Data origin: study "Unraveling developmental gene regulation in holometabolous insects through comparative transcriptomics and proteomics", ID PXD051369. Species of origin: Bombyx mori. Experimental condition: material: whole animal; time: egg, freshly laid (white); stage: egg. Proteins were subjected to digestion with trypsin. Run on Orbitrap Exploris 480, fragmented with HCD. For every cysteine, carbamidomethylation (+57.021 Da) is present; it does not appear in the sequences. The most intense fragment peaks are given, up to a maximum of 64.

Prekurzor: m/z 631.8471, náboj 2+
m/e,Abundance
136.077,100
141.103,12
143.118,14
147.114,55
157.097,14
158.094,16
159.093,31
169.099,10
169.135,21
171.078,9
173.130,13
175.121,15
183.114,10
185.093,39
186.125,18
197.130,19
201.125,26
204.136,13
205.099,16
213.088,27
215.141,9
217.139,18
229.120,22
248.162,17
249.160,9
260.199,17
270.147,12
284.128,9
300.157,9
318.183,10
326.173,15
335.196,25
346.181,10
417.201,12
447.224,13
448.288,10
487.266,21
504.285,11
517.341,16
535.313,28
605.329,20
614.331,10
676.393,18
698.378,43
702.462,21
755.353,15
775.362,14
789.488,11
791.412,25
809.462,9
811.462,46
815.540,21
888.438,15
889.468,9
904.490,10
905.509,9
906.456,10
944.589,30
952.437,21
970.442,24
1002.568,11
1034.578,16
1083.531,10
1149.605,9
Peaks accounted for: 147.114: y1; 201.125: a2; 229.120: b2; 260.199: y2; 676.393: y6; 1034.578: y10; 1149.605: y11
ID: LDSGTITSDILK
Assignment confidence: strong
Calculated mass: 1261.6765 Da
Matched intensity: 14%
Backbone bonds with an ion: 5 of 11
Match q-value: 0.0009
Residues the ladder does not order: S3-I6, T7-I10